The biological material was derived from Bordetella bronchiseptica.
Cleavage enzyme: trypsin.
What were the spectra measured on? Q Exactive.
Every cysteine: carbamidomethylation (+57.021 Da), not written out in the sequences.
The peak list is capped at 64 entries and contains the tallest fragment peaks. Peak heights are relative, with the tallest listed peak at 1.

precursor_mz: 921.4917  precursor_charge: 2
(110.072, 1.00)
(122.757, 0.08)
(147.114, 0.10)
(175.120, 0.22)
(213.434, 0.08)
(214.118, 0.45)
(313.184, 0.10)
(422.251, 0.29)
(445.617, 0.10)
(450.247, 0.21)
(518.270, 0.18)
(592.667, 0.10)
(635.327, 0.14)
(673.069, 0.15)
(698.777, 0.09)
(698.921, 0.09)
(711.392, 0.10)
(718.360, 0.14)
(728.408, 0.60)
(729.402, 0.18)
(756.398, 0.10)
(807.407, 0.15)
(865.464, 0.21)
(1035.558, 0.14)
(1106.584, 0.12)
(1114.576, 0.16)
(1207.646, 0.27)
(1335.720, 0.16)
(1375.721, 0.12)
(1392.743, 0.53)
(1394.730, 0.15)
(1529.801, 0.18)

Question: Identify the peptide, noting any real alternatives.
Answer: VNVHGGATALGHPIGASGAR (firm, 99%)

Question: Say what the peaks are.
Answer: 110.072: H immonium, 728.408: y8, 1392.743: y16, 214.118: b2, 422.251: a4, 1207.646: y13, 175.120: y1, 865.464: y9, 450.247: b4, 518.270: y6, 1529.801: y17, 1114.576: b12, 1335.720: y15, 807.407: b9, 1035.558: y11, 718.360: b8-H2O, 635.327: b7, 1375.721: y16-NH3, 1106.584: y12, 711.392: y8-NH3, 313.184: b3, 756.398: y17-H2O++

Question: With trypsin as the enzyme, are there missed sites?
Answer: Missed cleavages: none.

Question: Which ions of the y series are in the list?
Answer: y1, y6, y8, y9, y11, y12, y13, y15, y16 and y17.